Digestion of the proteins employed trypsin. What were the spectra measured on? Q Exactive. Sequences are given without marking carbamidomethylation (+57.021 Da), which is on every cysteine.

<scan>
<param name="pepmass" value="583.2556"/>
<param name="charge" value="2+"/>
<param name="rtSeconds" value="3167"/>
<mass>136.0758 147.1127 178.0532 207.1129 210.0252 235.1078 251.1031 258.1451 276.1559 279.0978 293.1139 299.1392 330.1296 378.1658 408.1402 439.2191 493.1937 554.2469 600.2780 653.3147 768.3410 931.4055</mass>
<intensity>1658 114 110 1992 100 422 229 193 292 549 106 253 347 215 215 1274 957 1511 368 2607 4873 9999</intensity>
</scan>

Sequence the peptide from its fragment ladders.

The 2+ precursor ion, m/z 583.2556, has neutral mass 1164.497 Da.

The y series goes from the C-terminus, and its starting value is water plus a proton (19.018):
y1 147.1127: +128.0949 = K
y2 276.1559: +129.0432 = E
y3 439.2191: +163.0632 = Y
y4 554.2469: +115.0278 = D
y5 653.3147: +99.0678 = V
y6 768.3410: +115.0263 = D
y7 931.4055: +163.0645 = Y
Step from the final y ion to the whole peptide (MH+): 234.10 = a gap consistent with A + Y, or F + S, or H + P

Putting the steps together: <gap 234.10>YDVDYEK. This is not a full sequence.

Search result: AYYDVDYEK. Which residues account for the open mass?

AY weighs 234.100, for the gap of 234.10.
Whole peptide: calculated 1164.498 Da, measured 1164.497.

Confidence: secure
Annotation:
  147.1127 y1
  276.1559 y2
  439.2191 y3
  554.2469 y4
  653.3147 y5
  768.3410 y6
  931.4055 y7
  235.1078 b2
  258.1451 y2-H2O
  207.1129 a2
  251.1031 int YD-CO
  279.0978 int YD
  293.1139 int YE
  330.1296 int DVD
  378.1658 int YDV
  408.1402 int DYE
  493.1937 int YDVD
  136.0758 immonium Y